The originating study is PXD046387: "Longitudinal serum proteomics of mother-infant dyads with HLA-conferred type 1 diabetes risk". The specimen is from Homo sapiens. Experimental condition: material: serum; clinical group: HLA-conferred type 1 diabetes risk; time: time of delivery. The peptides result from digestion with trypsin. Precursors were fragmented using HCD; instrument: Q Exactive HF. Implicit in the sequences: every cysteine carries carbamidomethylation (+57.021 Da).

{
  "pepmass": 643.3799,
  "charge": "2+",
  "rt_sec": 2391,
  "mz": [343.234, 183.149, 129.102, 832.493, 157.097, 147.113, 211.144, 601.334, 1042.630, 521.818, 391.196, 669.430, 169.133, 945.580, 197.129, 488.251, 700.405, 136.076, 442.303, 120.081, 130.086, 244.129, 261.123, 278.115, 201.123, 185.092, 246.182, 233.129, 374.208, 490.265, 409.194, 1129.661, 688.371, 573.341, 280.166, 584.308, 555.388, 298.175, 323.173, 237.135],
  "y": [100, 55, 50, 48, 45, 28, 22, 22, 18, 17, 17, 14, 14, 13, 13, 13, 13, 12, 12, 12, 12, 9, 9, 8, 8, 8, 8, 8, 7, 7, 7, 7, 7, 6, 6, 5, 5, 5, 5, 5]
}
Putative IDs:
1) [Carbamyl]-LSPIYNLVPVK (prob. 0.90)
Modified residues: carbamylation on the N-terminus
Chemical formula: C61H100N14O16
Monoisotopic mass: 1284.7442 Da
Precursor error: +0.8 ppm
Species: Homo sapiens
Peak identities:
  129.10 a1
  130.09 y1-NH3
  136.08 immonium Y
  147.11 y1
  157.10 b1
  169.13 VP-CO internal
  183.15 PI-CO internal
  185.09 SP internal
  197.13 VP internal
  211.14 PI internal
  244.13 b2
  246.18 y2
  278.12 YN internal
  280.17 SPI-H2O internal
  298.18 SPI internal
  323.17 b3-H2O
  343.23 y3
  374.21 PIY internal
  391.20 IYN internal
  442.30 y4
  488.25 PIYN internal
  490.27 YNLV internal
  521.82 y9^2
  555.39 y5
  601.33 PIYNL internal
  669.43 y6
  700.41 PIYNLV internal
  832.49 y7
  945.58 y8
  1042.63 y9
  1129.66 y10